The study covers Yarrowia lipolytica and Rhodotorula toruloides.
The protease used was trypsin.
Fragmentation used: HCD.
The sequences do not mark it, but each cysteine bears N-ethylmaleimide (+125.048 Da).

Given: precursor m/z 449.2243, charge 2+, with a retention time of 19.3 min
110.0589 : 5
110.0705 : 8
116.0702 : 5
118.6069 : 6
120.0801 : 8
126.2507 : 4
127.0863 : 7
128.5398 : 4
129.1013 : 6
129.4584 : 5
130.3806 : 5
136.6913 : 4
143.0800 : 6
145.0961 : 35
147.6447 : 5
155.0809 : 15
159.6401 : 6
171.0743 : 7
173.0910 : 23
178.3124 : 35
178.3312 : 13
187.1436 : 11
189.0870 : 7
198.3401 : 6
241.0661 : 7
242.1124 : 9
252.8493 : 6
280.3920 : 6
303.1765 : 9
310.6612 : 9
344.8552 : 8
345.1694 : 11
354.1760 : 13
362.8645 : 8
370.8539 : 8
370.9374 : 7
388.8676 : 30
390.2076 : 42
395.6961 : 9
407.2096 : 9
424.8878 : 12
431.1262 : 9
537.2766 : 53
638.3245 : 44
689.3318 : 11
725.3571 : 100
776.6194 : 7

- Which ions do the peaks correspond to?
  303.1765 y3, 390.2076 y4, 537.2766 y5, 638.3245 y6, 725.3571 y7, 173.0910 b2, 310.6612 y6-H2O(2+), 354.1760 y7-H2O(2+), 155.0809 b2-H2O, 242.1124 b3-H2O, 145.0961 a2, 171.0743 int. TS-H2O, 189.0870 int. TS, 120.0801 Imm-F

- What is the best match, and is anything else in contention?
  1. ATSTFSAGR (99%)

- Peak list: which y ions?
  y3, y4, y5, y6 and y7.